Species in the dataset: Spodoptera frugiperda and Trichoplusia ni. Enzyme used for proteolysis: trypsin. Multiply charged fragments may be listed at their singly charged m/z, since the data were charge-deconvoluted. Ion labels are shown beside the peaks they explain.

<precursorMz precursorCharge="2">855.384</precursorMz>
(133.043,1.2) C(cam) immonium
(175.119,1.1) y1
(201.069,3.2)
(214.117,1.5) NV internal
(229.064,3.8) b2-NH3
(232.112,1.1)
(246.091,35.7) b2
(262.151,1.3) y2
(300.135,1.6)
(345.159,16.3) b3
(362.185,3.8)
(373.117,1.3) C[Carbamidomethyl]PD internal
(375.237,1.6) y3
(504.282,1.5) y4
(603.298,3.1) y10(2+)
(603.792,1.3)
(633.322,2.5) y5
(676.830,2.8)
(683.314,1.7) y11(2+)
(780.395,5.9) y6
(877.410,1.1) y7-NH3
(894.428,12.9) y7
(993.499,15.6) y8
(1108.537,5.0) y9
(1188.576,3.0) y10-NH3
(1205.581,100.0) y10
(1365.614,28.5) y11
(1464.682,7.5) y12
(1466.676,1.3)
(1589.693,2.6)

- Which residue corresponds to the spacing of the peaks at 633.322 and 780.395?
  The difference is 147.073, which corresponds to phenylalanine (F), residue mass 147.068.

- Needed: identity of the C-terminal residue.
  R, that is, arginine.

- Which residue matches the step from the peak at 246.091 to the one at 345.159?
  The separation is 99.068, consistent with valine (V) at residue mass 99.068.

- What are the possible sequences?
  MNVC[Carbamidomethyl]PDVNFEELSR
P(correct): 99%
Next best: -

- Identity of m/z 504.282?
  The peak at m/z 504.282 is assigned to y4, which represents the last 4 residues (ELSR), charge 1+.

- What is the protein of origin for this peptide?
  26S proteasome regulatory subunit 6A-B (LOC118275405, A0A2H1WL04, Spodoptera frugiperda), residues 362 to 375 (shared; other genes: 1).

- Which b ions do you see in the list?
  b2 and b3.

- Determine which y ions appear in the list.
  y1, y2, y3, y4, y5, y6, y7, y8, y9, y10, y11 and y12.